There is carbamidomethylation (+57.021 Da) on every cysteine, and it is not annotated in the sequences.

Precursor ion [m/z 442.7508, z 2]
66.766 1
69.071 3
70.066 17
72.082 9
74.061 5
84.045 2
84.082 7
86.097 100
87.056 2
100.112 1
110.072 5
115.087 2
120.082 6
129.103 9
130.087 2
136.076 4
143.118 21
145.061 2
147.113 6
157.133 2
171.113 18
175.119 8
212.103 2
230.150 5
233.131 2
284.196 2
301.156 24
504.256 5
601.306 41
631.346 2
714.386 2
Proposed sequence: GIIPNQSR
Match probability: 0.98
Elemental formula: C37H65N13O12
Theoretical neutral mass: 883.4876 Da
Precursor error: -0.6 ppm
Matched intensity: 77%
Backbone bonds with an ion: 4 of 7
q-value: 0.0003
From protein: Tight junction protein ZO-3 (TJP3, O95049)
Position in protein: 537-544
Taxon: Homo sapiens
Neutral mass: 883.487 Da
Stretches of unproven order: G1-I2, N5-S7
Annotation:
ion	m/z
y(1)	175.119
y(4)	504.256
y(5)	601.306
y(5)^2	301.156
y(6)	714.386
b(2)	171.113
b(3)	284.196
a(2)	143.118
internal PN	212.103
imm(P)	70.066
imm(Q-17)	84.045
imm(L/I)	86.097
imm(N)	87.056

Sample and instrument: Species of origin: Homo sapiens. The study seeks the protein interaction partners of the dynein axonemal assembly factor SPAG1 in human airway epithelia, to understand its role in assembling ciliary dynein arms and in primary ciliary dyskinesia. SPAG1 was immunoprecipitated and the co-purified proteins were identified by LC-MS/MS in three separate acquisition batches. Enzyme: trypsin. The mass spectrometer used was Q Exactive HF, with HCD as the fragmentation method.